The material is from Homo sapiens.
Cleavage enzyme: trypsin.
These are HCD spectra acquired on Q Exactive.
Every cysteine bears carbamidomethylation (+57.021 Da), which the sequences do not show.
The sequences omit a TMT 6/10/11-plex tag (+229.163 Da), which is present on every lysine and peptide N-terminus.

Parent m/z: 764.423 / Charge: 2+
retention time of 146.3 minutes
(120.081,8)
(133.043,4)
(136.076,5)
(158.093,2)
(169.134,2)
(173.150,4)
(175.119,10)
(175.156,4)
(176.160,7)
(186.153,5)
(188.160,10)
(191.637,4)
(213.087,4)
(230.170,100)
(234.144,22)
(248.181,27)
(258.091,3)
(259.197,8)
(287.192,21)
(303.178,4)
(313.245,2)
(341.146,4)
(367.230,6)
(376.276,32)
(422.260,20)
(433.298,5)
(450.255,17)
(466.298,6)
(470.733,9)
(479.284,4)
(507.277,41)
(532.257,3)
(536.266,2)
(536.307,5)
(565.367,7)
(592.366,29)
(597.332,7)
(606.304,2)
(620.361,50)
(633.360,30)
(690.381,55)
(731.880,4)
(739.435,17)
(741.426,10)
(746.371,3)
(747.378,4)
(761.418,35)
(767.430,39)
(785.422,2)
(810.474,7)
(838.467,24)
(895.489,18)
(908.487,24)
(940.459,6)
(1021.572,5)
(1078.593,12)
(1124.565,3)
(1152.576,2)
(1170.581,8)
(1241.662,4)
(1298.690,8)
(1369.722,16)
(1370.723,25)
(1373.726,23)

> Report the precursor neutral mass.
By the relation M = (m/z − 1.00728) × 2, M is 1526.831 Da.

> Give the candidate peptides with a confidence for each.
GYGLFAGPCK 0.99

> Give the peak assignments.
* 376.276 = y1
* 536.307 = y2
* 633.360 = y3
* 690.381 = y4
* 761.418 = y5
* 908.487 = y6
* 1021.572 = y7
* 1078.593 = y8
* 1241.662 = y9
* 287.192 = b1
* 450.255 = b2
* 507.277 = b3
* 620.361 = b4
* 767.430 = b5
* 838.467 = b6
* 895.489 = b7
* 1152.576 = b9
* 259.197 = a1
* 422.260 = a2
* 479.284 = a3
* 592.366 = a4
* 739.435 = a5
* 810.474 = a6
* 258.091 = internal PC
* 120.081 = immonium F
* 133.043 = immonium C(cam)
* 136.076 = immonium Y
* 230.170 = whole tag

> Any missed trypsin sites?
None present.

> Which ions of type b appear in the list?
b1, b2, b3, b4, b5, b6, b7 and b9.

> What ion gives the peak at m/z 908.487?
m/z 908.487: y6, the last 6 residues (FAGPCK), charge 1+.

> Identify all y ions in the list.
y1, y2, y3, y4, y5, y6, y7, y8 and y9.